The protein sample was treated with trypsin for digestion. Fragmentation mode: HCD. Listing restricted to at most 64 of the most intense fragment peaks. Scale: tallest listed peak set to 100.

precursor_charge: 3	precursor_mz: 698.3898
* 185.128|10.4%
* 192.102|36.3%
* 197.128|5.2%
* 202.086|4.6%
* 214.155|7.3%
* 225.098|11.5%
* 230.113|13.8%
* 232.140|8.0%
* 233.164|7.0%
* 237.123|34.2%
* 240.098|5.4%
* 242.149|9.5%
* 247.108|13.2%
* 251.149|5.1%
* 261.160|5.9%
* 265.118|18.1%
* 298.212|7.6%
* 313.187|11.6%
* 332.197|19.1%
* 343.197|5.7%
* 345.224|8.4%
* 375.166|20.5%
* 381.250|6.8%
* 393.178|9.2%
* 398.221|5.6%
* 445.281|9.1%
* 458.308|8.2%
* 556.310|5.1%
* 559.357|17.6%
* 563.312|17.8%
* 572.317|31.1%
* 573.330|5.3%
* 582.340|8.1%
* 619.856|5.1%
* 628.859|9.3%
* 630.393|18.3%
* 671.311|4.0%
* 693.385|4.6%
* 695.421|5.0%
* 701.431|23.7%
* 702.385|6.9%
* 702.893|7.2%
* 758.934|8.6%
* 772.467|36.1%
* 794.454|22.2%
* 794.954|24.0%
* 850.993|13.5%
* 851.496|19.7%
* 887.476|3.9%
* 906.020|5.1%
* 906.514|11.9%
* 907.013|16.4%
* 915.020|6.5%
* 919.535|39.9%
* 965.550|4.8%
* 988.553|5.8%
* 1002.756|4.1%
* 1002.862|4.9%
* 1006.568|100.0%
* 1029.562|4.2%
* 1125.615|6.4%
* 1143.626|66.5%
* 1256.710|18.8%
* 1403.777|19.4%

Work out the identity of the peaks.
232.140 [y2]; 345.224 [y3]; 458.308 [y4]; 559.357 [y5]; 630.393 [y6]; 701.431 [y7]; 772.467 [y8]; 919.535 [y9]; 1006.568 [y10]; 1143.626 [y11]; 572.317 [y11²⁺]; 1256.710 [y12]; 628.859 [y12²⁺]; 1403.777 [y13]; 758.934 [y14²⁺]; 794.454 [y15²⁺]; 850.993 [y16²⁺]; 915.020 [y17²⁺]; 965.550 [y18²⁺]; 265.118 [b2]; 393.178 [b3]; 988.553 [y10-H2O]; 1125.615 [y11-H2O]; 563.312 [y11-H2O²⁺]; 619.856 [y12-H2O²⁺]; 693.385 [y13-H2O²⁺]; 906.020 [y17-H2O²⁺]; 906.514 [y17-NH3²⁺]; 247.108 [b2-H2O]; 375.166 [b3-H2O]; 237.123 [a2]; 185.128 [int. LA]; 214.155 [int. QL-CO]; 225.098 [int. HS]; 230.113 [int. TQ]; 233.164 [int. IF-CO]; 242.149 [int. QL]; 251.149 [int. LH]; 261.160 [int. IF]; 298.212 [int. LAI]; 313.187 [int. QLA]; 332.197 [int. AIF]; 343.197 [int. TQL]; 398.221 [int. FLH]; 445.281 [int. LAIF]; 794.954 [y15²⁺ 13C]; 851.496 [y16²⁺ 13C]; 907.013 [y17-NH3²⁺ 13C]

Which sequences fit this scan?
{"YTQLAIFLHSFAAATLLGR": "99%"}

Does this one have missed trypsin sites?
None present.

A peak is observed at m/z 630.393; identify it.
mz=630.393; ion=y6; description=the last 6 residues (ATLLGR), charge 1+

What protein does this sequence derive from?
Malonyl CoA-acyl carrier protein transacylase (fabD, Q8KAP1), residues 59 to 77.

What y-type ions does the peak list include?
y2, y3, y4, y5, y6, y7, y8, y9, y10, y11, y12, y13, y14, y15, y16, y17 and y18.